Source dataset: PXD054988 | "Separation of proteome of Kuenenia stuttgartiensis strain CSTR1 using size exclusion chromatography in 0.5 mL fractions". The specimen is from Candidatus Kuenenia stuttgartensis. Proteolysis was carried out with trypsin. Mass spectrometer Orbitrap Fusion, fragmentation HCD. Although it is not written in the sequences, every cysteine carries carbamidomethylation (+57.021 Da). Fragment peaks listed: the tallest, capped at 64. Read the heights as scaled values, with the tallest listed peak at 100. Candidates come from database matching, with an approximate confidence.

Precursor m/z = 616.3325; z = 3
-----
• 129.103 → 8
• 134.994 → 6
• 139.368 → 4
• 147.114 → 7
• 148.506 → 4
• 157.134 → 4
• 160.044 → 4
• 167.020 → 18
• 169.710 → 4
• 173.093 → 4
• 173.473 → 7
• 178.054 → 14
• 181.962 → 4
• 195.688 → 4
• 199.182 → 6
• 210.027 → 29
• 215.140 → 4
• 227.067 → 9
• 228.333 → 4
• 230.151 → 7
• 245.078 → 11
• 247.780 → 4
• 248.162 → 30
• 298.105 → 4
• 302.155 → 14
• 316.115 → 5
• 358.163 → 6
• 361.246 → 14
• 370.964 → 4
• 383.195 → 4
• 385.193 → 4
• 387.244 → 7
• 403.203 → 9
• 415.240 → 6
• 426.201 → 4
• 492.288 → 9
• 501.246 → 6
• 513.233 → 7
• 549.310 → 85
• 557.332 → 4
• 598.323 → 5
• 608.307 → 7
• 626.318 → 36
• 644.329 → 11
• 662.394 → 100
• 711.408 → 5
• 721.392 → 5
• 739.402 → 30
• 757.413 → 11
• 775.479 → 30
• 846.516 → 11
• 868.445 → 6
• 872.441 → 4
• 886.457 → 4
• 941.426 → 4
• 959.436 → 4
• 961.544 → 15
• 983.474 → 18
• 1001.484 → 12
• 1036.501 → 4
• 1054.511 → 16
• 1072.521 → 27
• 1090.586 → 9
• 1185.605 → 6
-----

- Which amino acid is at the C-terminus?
  K, that is, lysine.

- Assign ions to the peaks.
  129.10	y1-H2O+
147.11	y1+
173.09	a2+
215.14	int. IT
227.07	int. ED-H2O
230.15	y2-H2O+
245.08	int. ED
248.16	y2+
298.11	b3-H2O+
302.16	int. LGM
316.12	b3+
358.16	int. IED
361.25	y3+
403.20	int. GMIT
415.24	int. ILGM
426.20	b4-H2O+
492.29	y4+
501.25	b9++
513.23	b5-H2O+
549.31	y5+
626.32	b6-H2O+
644.33	b6+
662.39	y6+
739.40	b7-H2O+
757.41	b7+
775.48	y7+
846.52	y8+
868.45	b8-H2O+
886.46	b8+
961.54	y9+
983.47	b9-H2O+
1001.48	b9+
1054.51	b10-H2O+
1072.52	b10+
1090.59	y10+
1185.61	b11+

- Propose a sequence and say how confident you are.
  EADKSLIEDAILGMITK, 0.95